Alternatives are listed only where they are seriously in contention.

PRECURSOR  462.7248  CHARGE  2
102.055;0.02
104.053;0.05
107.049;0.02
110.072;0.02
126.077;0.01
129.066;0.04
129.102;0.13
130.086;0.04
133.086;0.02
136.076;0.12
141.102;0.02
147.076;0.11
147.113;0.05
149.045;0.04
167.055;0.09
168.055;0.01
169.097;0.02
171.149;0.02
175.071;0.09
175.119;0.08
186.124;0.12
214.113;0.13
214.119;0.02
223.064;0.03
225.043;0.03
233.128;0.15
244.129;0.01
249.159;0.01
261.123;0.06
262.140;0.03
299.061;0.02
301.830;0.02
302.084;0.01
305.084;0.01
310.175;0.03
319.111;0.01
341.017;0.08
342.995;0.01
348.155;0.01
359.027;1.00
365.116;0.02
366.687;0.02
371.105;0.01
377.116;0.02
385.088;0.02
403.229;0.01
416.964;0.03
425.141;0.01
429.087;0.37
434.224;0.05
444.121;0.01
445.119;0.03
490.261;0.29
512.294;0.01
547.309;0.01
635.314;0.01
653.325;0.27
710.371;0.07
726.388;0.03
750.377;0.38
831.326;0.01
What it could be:
- SSPYSIDR (confidence 0.99)
Formula: C39H61N11O15 | Theoretical neutral mass: 923.4349 Da | Precursor error: +0.2 ppm | Explained intensity: 31% | Cleavages seen: 5 of 7 | Protein match: Argininosuccinate synthase (argG, P77973) | Protein positions: 173-180 | Residues the ladder does not order: I6-D7
Annotation: imm Y = 136.076 | a2 = 147.076 | b2 = 175.071 | y1 = 175.119 | a3 = 244.129 | internal SPY = 348.155 | y6-18^2 = 366.687 | y3 = 403.229 | y4 = 490.261 | y5 = 653.325 | y6 = 750.377

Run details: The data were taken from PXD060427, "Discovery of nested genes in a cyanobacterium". The analysed material came from Synechocystis sp. PCC 6803. The study combined ribosome profiling and deep proteomics to identify nested genes in the cyanobacterium Synechocystis sp. PCC 6803. FLAG-tagged proteins, including nested-gene products and their host-gene products, with sfGFP-FLAG as control, were expressed from a rhamnose-inducible plasmid and subjected to anti-FLAG co-immunoprecipitation in triplicate. High-density culture, rhamnose induction 24 h, bead lysis, DDM solubilisation, anti-FLAG M2 co-IP, FLAG peptide elution; Lys-C/trypsin digestion, StageTip cleanup; EASY-nLC 1200 C18 36 min gradient, Q Exactive HF DDA top7 HCD. Experimental condition: strain: PCC 6803 wild type; material: cells; genotype: wild type carrying rhamnose-inducible FLAG-tagged protein plasmid; medium: CD medium, high-density cultivation; time: 24 h after rhamnose induction; extract: anti-FLAG co-immunoprecipitation eluate. Protein digestion was performed with trypsin. Instrument = Q Exactive HF. Fragments with a clear isotope pattern were recalculated as singly charged ions.